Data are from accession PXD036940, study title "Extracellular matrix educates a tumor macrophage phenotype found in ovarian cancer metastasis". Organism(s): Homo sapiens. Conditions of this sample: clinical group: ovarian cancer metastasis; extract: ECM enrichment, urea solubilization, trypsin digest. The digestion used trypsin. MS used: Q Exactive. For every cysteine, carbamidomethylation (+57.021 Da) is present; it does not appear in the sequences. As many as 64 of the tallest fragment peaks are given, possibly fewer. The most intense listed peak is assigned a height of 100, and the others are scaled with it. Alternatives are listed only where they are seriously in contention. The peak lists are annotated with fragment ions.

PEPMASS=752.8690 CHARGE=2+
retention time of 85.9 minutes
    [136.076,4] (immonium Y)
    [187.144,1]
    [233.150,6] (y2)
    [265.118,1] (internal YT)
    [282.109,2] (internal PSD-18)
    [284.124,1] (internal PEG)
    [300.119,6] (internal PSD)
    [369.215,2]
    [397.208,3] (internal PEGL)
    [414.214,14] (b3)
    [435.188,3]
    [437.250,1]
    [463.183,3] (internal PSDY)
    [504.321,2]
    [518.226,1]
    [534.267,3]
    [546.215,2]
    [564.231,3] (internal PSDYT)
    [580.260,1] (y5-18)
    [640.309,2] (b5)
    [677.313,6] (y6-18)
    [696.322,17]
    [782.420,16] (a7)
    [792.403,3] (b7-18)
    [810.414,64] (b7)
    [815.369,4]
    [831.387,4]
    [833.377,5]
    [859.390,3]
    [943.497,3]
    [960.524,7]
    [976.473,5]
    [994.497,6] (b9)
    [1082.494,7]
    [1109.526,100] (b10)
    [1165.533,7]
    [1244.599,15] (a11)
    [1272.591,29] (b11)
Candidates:
1. YLHPEGLPSDYTI (confidence 99%)
Modified residues: none
Theoretical neutral mass: 1503.7246 Da
Error: -0.7 ppm
Explained intensity: 79%
Cleavages seen: 6 of 12
Source protein: Collagen alpha-1(XIV) chain (COL14A1, Q05707)
Residues: 1276-1288
Species: Homo sapiens
Observed mass: 1503.723 Da
Residues whose order the peaks leave open: Y1-H3, P4-E5, G6-L7, P8-S9, T12-I13